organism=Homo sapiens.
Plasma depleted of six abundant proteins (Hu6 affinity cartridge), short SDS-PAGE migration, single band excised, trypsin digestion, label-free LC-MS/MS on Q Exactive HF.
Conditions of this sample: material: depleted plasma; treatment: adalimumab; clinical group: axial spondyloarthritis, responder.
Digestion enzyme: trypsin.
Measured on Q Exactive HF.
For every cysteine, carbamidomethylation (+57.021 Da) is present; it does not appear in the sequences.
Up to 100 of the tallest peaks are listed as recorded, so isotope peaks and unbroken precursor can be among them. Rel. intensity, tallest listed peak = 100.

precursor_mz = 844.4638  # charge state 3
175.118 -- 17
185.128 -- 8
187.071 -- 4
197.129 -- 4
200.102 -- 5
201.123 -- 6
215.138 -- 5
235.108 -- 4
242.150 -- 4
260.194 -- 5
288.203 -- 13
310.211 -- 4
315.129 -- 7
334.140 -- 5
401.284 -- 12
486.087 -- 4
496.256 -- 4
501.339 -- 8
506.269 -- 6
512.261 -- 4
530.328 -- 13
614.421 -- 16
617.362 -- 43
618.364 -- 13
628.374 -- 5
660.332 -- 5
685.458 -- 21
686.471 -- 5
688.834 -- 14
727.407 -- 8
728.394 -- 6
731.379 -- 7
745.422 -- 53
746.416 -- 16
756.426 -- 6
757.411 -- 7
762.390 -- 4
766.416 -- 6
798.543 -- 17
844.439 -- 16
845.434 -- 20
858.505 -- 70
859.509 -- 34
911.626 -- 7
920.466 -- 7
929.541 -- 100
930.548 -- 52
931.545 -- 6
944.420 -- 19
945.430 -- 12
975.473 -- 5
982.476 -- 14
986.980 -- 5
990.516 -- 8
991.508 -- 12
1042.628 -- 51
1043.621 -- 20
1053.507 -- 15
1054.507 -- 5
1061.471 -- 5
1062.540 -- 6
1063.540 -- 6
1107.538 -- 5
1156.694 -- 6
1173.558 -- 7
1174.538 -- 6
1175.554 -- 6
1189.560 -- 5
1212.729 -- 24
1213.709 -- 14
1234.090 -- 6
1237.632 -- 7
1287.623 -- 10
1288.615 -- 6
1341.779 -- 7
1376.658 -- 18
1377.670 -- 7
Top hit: ITDKGLQ[+0.9840]YAAQEGLLALQSELLR
Probability: 0.95
Modifications: deamidation on Q7; Monoisotopic mass: 2530.3643 Da; Mass error: +2.1 ppm; Explained intensity: 65%; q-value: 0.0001; Organism: Homo sapiens; Neutral mass: 2530.370 Da; Residues whose order the peaks leave open: I1-T2, D3-L6
Peak labels: 175.118 y1, 288.203 y2, 401.284 y3, 530.328 y4, 617.362 y5, 745.422 y6, 858.505 y7, 929.541 y8, 1042.628 y9, 1212.729 y11, 1341.779 y12, 215.138 b2, 628.374 b6, 757.411 b7, 920.466 b8, 991.508 b9, 496.256 b9++, 1062.540 b10, 660.332 b12++, 1376.658 b13, 688.834 b13++, 727.407 y6-H2O, 728.394 y6-NH3, 197.129 b2-H2O, 1173.558 b11-NH3, 185.128 internal LA, 187.071 internal EG, 200.102 internal AQ, 235.108 internal YA, 242.150 internal LQ, 315.129 internal QEG, 618.364 y5 isotope, 859.509 y7 isotope, 930.548 y8 isotope, 931.545 y8 2nd isotope, 1063.540 b10 isotope, 1377.670 b13 isotope